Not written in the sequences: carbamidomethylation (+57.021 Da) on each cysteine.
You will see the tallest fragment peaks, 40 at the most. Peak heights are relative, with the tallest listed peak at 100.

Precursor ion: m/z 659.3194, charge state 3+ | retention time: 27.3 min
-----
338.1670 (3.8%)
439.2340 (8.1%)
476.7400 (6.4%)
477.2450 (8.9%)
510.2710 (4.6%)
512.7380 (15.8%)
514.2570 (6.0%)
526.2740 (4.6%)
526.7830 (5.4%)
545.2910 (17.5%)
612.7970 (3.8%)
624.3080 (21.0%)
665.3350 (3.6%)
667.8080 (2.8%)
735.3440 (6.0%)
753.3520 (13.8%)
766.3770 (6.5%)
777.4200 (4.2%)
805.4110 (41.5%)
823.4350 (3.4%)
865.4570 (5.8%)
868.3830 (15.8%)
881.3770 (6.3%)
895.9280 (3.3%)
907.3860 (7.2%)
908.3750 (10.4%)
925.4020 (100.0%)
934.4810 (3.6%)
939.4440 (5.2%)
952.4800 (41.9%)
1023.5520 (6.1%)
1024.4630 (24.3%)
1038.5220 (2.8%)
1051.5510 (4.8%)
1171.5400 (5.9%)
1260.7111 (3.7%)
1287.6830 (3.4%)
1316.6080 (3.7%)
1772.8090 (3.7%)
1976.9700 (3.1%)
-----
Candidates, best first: {"VSTKEPYFVGDENATYR": "secure"}
Molecular formula: C88H130N22O30 | Error: +2.0 ppm | Share of listed intensity explained: 83% | Cleavages seen: 10 of 16 | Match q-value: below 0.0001 | Neutral mass: 1974.936 Da | Order not shown by the fragments: V1-E5, T15-R17
Ions assigned: y3 at 439.2340, y4 at 510.2710, y5 at 624.3080, y6 at 753.3520, y7 at 868.3830, y8 at 925.4020, y9 at 1024.4630, y9²⁺ at 512.7380, y10 at 1171.5400, y11²⁺ at 667.8080, b5 at 545.2910, b7 at 805.4110, b8 at 952.4800, b8²⁺ at 476.7400, b9 at 1051.5510, b9²⁺ at 526.2740, y6-H2O at 735.3440, y8-H2O at 907.3860, y8-NH3 at 908.3750, y11-H2O at 1316.6080, y15-NH3 at 1772.8090, b8-H2O at 934.4810, a7 at 777.4200, a9 at 1023.5520

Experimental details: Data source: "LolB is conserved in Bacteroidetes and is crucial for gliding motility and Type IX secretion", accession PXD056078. Sample origin: Flavobacterium johnsoniae. Proteolysis: trypsin. Source instrument: timsTOF Pro.